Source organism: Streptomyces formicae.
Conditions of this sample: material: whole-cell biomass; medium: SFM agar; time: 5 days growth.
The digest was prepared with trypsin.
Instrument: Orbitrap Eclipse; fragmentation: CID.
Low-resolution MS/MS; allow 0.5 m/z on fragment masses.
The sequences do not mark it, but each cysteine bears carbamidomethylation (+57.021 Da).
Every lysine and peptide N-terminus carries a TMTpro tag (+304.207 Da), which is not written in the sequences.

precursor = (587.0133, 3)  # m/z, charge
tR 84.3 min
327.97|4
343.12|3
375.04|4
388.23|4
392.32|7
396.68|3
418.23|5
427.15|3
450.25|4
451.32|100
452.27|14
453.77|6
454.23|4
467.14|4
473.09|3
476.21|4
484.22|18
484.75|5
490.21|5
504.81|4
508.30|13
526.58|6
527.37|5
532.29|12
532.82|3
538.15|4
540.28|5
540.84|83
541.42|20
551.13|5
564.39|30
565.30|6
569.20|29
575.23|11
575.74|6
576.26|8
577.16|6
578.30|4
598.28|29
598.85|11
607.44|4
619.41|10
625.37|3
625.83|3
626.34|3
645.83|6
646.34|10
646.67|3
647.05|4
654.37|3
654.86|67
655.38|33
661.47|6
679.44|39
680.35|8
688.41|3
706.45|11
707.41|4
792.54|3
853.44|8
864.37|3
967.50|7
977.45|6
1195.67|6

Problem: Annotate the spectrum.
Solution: 451.32: y1; 452.27: y1 iso1; 453.77: y5(2+); 484.22: b6(2+); 532.29: b2; 540.84: b7(2+); 564.39: y2; 565.30: y2 iso1; 598.28: b8(2+); 619.41: b3; 646.34: b9-18(2+) or b9-17(2+); 654.86: b9(2+); 661.47: y3-18; 679.44: y3; 680.35: y3 iso1; 688.41: b4-18; 706.45: b4; 707.41: b4 iso1; 792.54: y4; 853.44: b5; 967.50: b6; 1195.67: b8

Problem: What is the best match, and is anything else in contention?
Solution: NLSSFNLDLK
Reliability: 99%

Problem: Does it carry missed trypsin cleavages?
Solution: None.